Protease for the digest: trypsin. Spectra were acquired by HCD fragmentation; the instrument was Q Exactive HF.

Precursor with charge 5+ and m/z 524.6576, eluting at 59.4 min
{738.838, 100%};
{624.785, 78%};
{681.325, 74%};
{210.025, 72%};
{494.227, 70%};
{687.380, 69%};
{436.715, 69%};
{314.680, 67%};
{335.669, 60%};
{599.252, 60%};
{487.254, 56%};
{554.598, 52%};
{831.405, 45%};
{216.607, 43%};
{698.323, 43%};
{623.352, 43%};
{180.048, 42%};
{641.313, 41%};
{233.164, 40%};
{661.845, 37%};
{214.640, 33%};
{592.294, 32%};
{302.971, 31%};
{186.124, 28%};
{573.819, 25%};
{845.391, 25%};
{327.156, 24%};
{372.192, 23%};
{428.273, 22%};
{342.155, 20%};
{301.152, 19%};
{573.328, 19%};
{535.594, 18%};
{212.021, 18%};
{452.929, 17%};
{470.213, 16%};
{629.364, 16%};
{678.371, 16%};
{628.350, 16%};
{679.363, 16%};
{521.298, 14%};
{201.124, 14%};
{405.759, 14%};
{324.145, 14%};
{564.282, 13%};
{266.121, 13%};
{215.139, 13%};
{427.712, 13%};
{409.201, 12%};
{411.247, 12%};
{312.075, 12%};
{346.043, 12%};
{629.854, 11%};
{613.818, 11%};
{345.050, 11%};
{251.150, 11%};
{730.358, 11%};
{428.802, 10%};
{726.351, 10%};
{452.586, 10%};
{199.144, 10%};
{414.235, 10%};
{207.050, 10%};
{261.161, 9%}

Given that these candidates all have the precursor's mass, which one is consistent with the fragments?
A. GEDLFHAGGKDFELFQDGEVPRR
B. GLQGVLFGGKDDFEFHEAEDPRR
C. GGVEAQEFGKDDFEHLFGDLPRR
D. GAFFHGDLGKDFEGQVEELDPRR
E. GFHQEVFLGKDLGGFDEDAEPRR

Choice E (GFHQEVFLGKDLGGFDEDAEPRR). Totals of matched b and y ions: 3 for A, 4 for B, 2 for C, 4 for D and 20 for E.

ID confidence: very strong
Labelled peaks: 738.838 (y13++); 624.785 (y11++); 681.325 (y12++); 494.227 (y8++); 436.715 (y7++); 314.680 (y5++); 599.252 (b5); 554.598 (y15+++); 831.405 (y15++); 698.323 (b6); 641.313 (y17+++); 233.164 (internal FL-CO); 214.640 (y3++); 592.294 (y16+++); 186.124 (internal GK); 845.391 (b7); 372.192 (y6++); 428.273 (y3); 342.155 (b3); 301.152 (internal GKD); 535.594 (y14+++); 470.213 (b4); 628.350 (y5); 324.145 (b3-H2O); 427.712 (y7-H2O++); 411.247 (y3-NH3); 726.351 (y6-NH3); 414.235 (internal LGKD); 261.161 (internal FL)